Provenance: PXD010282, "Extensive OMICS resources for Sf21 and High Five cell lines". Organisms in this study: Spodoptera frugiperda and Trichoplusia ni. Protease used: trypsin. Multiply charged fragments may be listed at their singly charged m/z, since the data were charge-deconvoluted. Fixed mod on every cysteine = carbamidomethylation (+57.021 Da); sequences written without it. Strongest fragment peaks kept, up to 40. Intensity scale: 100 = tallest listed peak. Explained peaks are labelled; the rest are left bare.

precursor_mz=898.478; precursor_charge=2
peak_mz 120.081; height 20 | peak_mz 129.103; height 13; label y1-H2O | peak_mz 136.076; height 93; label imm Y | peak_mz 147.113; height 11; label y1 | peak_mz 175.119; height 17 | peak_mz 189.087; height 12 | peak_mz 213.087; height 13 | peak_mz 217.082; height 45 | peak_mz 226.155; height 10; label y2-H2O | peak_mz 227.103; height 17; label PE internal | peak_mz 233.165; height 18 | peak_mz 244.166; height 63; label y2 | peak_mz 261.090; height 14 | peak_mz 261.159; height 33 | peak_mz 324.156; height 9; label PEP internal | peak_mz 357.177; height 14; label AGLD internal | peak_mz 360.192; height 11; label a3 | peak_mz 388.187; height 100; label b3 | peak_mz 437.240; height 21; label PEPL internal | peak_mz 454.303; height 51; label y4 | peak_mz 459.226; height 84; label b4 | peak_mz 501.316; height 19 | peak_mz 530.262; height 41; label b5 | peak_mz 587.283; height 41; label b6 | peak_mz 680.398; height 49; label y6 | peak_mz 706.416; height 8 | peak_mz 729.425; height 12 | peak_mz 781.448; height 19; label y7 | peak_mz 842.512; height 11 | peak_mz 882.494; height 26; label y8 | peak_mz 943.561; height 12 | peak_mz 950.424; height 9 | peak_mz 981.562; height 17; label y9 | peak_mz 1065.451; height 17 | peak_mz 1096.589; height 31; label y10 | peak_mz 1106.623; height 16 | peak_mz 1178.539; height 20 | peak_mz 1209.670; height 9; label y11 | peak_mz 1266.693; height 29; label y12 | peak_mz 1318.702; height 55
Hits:
1. [Gln->pyro-Glu]-QIYAAGLDVTTPEPLPK	0.99
Modified residues: cyclisation to pyroglutamate on the N-terminus | Share of listed intensity explained: 68% | Cleavages seen: 12 of 16 | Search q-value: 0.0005